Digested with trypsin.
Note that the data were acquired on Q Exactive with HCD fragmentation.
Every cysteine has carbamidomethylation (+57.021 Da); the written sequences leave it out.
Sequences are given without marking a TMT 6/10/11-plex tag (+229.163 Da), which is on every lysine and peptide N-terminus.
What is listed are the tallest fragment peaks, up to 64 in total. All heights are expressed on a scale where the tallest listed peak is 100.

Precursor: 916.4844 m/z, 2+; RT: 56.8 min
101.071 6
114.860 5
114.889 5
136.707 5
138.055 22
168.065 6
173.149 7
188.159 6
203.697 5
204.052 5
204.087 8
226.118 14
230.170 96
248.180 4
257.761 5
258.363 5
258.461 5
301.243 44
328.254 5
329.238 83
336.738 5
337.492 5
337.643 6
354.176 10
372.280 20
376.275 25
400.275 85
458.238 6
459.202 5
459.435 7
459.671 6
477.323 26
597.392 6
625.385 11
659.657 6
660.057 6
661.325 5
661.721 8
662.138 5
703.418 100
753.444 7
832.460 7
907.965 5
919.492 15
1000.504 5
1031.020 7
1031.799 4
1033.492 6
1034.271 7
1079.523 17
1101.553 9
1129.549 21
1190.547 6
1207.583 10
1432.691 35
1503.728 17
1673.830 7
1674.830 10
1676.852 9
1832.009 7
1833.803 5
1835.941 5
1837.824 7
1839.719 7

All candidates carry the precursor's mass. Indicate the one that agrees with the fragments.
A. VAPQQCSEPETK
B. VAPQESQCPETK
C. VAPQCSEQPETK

Select A (VAPQQCSEPETK). The counts of b and y ions that match are 15 for A, 10 for B and 10 for C.

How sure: almost certain
Matched peaks:
mz,ion
376.275,y1+
477.323,y2+
703.418,y4+
832.460,y5+
919.492,y6+
1079.523,y7+
1207.583,y8+
1432.691,y10+
1503.728,y11+
329.238,b1+
400.275,b2+
625.385,b4+
753.444,b5+
1000.504,b7+
1129.549,b8+
1190.547,y8-NH3+
301.243,a1+
372.280,a2+
597.392,a4+
1101.553,a8+
907.965,precursor-NH3++
226.118,internal-PQ
354.176,internal-PQQ
101.071,imm Q
230.170,tag ion